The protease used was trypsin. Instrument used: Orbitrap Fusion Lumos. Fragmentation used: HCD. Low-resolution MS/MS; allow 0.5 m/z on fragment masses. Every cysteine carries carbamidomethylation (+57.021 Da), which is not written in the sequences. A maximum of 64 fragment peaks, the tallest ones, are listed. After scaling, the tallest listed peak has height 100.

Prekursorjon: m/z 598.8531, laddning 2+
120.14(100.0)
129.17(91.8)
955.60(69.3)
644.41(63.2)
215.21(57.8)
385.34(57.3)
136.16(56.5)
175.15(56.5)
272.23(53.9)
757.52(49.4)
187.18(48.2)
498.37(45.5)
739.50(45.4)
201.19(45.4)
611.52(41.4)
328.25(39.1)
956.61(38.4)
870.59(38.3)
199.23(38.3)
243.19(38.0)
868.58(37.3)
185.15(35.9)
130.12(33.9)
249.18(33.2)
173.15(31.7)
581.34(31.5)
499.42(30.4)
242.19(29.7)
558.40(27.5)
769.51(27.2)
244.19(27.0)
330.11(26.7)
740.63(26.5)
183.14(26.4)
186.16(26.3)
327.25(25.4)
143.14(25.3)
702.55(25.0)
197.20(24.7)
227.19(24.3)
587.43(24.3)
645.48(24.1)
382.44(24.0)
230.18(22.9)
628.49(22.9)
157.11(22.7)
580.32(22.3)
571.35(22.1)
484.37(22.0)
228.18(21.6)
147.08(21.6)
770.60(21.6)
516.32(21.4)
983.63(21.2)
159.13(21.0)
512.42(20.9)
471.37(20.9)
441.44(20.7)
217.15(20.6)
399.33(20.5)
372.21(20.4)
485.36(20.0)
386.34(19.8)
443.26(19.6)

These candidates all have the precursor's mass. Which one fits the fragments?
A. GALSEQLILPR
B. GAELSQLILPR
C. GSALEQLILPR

Pick A, GALSEQLILPR. How many b and y ions match? 10 for A, 7 for B and 7 for C.

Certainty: 0.99
Peak identities:
* 129.17 = b2
* 157.11 = y1-H2O
* 175.15 = y1
* 242.19 = b3
* 272.23 = y2
* 385.34 = y3
* 386.34 = y3 iso1
* 498.37 = y4
* 611.52 = y5
* 739.50 = y6
* 740.63 = y6 iso1
* 868.58 = y7
* 955.60 = y8
* 956.61 = y8 iso1